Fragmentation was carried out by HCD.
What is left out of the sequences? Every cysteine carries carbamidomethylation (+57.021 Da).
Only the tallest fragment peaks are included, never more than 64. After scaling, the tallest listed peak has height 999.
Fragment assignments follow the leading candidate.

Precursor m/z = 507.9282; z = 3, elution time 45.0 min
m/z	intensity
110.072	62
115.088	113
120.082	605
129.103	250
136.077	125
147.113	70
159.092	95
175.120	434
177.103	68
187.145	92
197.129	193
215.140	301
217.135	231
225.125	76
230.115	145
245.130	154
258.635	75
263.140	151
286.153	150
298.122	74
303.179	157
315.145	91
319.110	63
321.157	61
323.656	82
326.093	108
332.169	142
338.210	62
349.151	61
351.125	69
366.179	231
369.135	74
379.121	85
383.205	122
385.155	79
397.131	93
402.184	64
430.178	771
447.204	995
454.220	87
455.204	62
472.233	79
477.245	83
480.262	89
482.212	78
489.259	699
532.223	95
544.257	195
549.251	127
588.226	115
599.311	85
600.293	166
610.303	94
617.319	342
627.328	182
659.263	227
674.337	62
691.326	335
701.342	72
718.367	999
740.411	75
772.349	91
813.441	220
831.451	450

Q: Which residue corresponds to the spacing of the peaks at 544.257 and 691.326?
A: The residue matching the gap of 147.069 is phenylalanine (F), residue mass 147.068.

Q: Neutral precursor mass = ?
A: Computed: 1520.763 Da. Method: (m/z − 1.00728) × 3.

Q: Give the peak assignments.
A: 120.082 (imm F), 159.092 (imm W), 175.120 (y1), 187.145 (internal LT-CO), 197.129 (internal LT-H2O), 215.140 (internal LT), 217.135 (internal PF-CO), 230.115 (internal TQ), 245.130 (internal PF), 286.153 (y2-NH3), 303.179 (y2), 315.145 (internal QW), 319.110 (internal M[+15.9949]GN), 383.205 (b4-CH4SO), 430.178 (b4-NH3), 447.204 (b4), 472.233 (y3-NH3), 480.262 (b5-CH4SO), 489.259 (y3), 544.257 (b5), 599.311 (y4-H2O), 600.293 (y4-NH3), 610.303 (b10(2+)), 617.319 (y4), 627.328 (b6-CH4SO), 674.337 (b11(2+)), 691.326 (b6), 701.342 (y5-NH3), 718.367 (y5), 740.411 (b7-CH4SO), 813.441 (y6-H2O), 831.451 (y6)

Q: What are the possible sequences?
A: {"KM[+15.9949]GNPFLTQWQR": "high"}

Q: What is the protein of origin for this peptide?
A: Beta-adrenergic receptor kinase 1 (GRK2, P25098), residues 567 to 578.

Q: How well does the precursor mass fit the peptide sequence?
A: Compared with the calculated m/z (507.9259), the error amounts to +4.6 ppm.